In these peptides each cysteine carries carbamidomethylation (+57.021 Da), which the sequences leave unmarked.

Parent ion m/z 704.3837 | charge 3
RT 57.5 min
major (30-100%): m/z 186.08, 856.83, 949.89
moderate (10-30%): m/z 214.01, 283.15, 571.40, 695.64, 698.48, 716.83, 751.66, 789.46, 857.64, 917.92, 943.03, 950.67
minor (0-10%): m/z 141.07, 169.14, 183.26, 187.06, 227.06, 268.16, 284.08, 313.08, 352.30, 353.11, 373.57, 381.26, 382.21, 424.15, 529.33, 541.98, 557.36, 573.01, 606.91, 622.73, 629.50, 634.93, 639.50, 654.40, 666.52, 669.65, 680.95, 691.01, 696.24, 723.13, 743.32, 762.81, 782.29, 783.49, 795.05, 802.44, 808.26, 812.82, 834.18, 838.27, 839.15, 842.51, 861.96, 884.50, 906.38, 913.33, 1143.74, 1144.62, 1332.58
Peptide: NVSVPLGLSTPEKPEISSTR, tentative, 50%; alternatively NVSVPIGLSTPEKPEISSTR, tentative, 50%
Labelled peaks (best match): 186.08 = a2 | 214.01 = b2 | 283.15 = b3-H2O | 382.21 = b4-H2O or y10³⁺ | 571.40 = y16³⁺ | 666.52 = y12²⁺ or y19³⁺ | 698.48 = p-H2O³⁺ | 723.13 = y13²⁺ | 751.66 = y14²⁺ | 789.46 = y7 | 808.26 = y15²⁺ | 856.83 = y16²⁺ | 906.38 = y17²⁺ | 949.89 = y18²⁺ | 1143.74 = y10

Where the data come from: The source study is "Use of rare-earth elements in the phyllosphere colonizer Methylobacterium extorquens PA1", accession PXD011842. The sample analysed here came from Methylorubrum extorquens PA1. Sample conditions: strain: PA1; material: bacterial cells; setting: in planta (Arabidopsis thaliana phyllosphere). The sample was digested using trypsin. Peptides were fragmented with HCD and the spectra were recorded on Orbitrap Fusion. Fragment m/z values are accurate only to about 0.5.